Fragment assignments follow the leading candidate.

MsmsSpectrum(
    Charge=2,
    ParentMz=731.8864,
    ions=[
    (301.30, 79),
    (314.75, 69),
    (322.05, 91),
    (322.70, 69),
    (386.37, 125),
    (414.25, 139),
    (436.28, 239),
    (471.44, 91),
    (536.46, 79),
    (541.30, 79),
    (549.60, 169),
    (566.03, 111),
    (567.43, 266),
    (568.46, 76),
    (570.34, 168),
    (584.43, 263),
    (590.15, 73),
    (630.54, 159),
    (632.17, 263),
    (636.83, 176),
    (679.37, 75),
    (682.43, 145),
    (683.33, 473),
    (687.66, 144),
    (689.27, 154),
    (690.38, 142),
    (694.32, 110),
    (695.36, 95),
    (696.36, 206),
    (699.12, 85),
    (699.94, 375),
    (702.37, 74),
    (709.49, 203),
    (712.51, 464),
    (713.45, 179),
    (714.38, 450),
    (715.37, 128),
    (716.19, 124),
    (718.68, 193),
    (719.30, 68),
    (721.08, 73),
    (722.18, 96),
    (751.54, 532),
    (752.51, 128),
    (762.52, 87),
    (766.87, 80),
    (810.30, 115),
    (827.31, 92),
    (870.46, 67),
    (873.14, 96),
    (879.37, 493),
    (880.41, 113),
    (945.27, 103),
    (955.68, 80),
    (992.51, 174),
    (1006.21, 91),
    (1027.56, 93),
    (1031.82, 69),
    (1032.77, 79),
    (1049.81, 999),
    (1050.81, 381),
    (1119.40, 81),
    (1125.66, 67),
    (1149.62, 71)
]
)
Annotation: 322.05 = y2; 436.28 = y3; 549.60 = y4; 751.54 = y6; 879.37 = y7; 992.51 = y8; 1049.81 = y9; 632.17 = y11 2+; 414.25 = b4; 471.44 = b5; 584.43 = b6; 712.51 = b7; 1027.56 = b10; 1031.82 = y9-H2O; 1032.77 = y9-NH3; 567.43 = b6-NH3; 386.37 = a4; 568.46 = b6-NH3 isotope; 713.45 = b7 isotope; 752.51 = y6 isotope; 880.41 = y7 isotope; 1050.81 = y9 isotope
Call: ISNVGLQN[Deamidated]SLNFR 90%; ISNVGLQ[Deamidated]NSLNFR 5%
The site of the modification is ambiguous.
Formula: C63H103N19O21
Mass error: +0.4 ppm
Intensity explained: 50%
Bond coverage: 8 of 12
Measured neutral mass: 1461.758 Da

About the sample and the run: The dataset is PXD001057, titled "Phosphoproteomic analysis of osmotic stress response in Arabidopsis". The analysed material came from Arabidopsis thaliana. Experimental condition: strain: Columbia-0; genotype: wild type; time: 10 d growth, 5 min treatment; medium: modified Murashige and Skoog liquid medium with 1% sucrose; extract: soluble fraction, phosphopeptides enriched by TiO2; fraction: SCX fraction 8. Mass spectrometer used: LTQ Orbitrap. MS2 resolution: low (0.5 m/z tolerance).